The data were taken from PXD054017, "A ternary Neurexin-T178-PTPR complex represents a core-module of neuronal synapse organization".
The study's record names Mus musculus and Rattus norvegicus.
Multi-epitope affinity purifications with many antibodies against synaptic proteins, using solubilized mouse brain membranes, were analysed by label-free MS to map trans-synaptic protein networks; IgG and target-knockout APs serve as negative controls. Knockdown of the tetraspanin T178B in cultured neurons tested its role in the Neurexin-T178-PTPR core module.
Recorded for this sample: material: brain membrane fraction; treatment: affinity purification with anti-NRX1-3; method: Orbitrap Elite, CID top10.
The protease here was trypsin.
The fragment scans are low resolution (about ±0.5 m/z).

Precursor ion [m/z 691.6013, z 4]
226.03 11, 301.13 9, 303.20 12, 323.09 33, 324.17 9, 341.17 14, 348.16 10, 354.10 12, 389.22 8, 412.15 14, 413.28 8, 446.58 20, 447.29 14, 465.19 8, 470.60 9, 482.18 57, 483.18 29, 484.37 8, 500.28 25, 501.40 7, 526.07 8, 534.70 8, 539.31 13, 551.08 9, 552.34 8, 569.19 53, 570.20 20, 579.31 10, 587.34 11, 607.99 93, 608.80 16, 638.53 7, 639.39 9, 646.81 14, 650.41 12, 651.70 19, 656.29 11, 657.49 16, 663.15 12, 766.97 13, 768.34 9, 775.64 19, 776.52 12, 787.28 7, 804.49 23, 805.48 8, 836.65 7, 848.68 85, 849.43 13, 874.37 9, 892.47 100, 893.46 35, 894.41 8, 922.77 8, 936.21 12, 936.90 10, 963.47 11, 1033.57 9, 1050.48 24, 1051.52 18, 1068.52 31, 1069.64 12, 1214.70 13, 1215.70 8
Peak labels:
y3 341.17
y5 539.31
y8 892.47
y11 1214.70
y11 2+ 607.99
y15 2+ 848.68
b4 301.13
b6 500.28
b7 587.34
b11 1068.52
b11 2+ 534.70
b15 2+ 775.64
b18 2+ 936.90
b5-H2O 354.10
b6-H2O 482.18
b7-H2O 569.19
b11-H2O 1050.48
b13-H2O 2+ 638.53
a8 656.29
b6 iso1 501.40
y8 iso1 893.46
b11 iso1 1069.64
y11 iso1 1215.70
Candidates:
1. GSGVAQSPQQQPQQQPPQPQQPTPPK 90%
Modifications: none
Formula: C118H187N37O40
Precursor error: +0.9 ppm
Bond coverage: 8 of 25
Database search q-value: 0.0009
Protein match: Phosphofurin acidic cluster sorting protein 1 (Pacs1, Q8K212)
Organism: Mus musculus
Order not fixed by the main ion series: G1-V4, A5-Q6, P8-Q11, P12-Q15, P16-Q18, P19-Q21, P22-T23, P24-K26